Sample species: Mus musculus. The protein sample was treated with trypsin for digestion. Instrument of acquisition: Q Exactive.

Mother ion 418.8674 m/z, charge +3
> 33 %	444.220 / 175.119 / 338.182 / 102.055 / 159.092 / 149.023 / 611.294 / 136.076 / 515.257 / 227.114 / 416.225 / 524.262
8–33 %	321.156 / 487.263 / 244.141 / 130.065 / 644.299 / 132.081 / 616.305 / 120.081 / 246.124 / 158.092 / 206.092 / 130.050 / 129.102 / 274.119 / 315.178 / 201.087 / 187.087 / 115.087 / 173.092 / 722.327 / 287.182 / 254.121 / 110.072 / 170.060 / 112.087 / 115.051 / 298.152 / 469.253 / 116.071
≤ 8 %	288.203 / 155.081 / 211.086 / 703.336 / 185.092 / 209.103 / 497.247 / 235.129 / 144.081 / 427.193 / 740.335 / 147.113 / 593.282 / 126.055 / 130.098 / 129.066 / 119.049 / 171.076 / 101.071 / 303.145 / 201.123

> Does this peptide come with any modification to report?
No, nothing to report.

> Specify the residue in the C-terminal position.
That is arginine (R).

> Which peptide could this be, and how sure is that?
SRAEAESWYR, probability 0.99

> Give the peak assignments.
{"175.119": "y1 +R", "338.182": "y2 +Y", "524.262": "y3 +W", "611.294": "y4 +S", "740.335": "y5 +E", "244.141": "b2 +SR", "315.178": "b3 +A", "158.092": "b3++", "444.220": "b4 +E", "515.257": "b5 +A", "644.299": "b6 +E", "321.156": "y2-NH3", "254.121": "y3-NH3++", "593.282": "y4-H2O", "722.327": "y5-H2O", "227.114": "b2-NH3", "298.152": "b3-NH3", "427.193": "b4-NH3", "497.247": "b5-H2O", "287.182": "a3", "416.225": "a4", "487.263": "a5", "616.305": "a6", "173.092": "int. AE-CO", "201.087": "int. AE", "246.124": "int. SW-CO", "274.119": "int. SW", "102.055": "imm(E)", "112.087": "imm(R-NH3)", "136.076": "imm(Y)", "159.092": "imm(W)"}

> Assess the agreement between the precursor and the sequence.
Taking 418.8669 as the calculated m/z, the error equals +1.2 ppm.

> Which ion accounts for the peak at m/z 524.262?
m/z: 524.262 | Ion: y3 | Description: the last 3 residues (WYR), charge 1+